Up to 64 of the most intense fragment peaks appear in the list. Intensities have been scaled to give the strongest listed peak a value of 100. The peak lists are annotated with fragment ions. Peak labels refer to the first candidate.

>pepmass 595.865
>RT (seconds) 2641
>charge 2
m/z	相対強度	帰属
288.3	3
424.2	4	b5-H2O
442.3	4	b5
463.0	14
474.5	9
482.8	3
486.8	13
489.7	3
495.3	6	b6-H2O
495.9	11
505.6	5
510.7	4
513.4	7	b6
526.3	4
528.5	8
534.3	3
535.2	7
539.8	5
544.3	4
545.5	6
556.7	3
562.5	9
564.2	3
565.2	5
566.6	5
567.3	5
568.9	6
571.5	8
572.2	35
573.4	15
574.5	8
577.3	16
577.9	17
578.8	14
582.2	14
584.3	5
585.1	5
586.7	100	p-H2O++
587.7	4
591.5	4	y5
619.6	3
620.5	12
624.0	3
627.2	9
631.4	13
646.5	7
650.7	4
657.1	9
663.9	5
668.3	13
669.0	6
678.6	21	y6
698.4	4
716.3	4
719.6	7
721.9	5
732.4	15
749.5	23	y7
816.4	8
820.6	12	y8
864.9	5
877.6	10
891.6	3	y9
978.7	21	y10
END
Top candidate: LVSAAASPSLIR(+6.02)
Estimated probability: 99%
Modified residues: a heavy SILAC label on R12; Chemical formula: C46[13C]6H93N15O16; Theoretical neutral mass: 1189.7126 Da; Bonds covered: 6 of 11; Protein: Lamina-associated polypeptide 2, isoforms alpha/zeta (Tmpo, Q61033); Protein positions: 302-313; Residues whose order the peaks leave open: L1-V2, P8-R12

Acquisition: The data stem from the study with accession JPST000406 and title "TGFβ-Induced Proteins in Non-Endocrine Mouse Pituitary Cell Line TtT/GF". The biological material was derived from Mus musculus. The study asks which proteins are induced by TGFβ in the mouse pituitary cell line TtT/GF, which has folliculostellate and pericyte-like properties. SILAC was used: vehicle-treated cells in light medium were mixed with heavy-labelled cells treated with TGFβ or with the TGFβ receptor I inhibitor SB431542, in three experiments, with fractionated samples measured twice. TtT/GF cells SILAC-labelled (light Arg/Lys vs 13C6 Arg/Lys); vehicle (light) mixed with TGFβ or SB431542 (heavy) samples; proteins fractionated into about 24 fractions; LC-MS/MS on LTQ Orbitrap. Conditions of this sample: strain: TtT/GF; material: cultured cells; silac mix: vehicle (light) and TGFβ (heavy); fraction: fraction 24. Enzymatic digestion was performed using trypsin. The mass spectrometer used for acquisition was LTQ Orbitrap. Expect fragment mass errors of up to 0.5 m/z.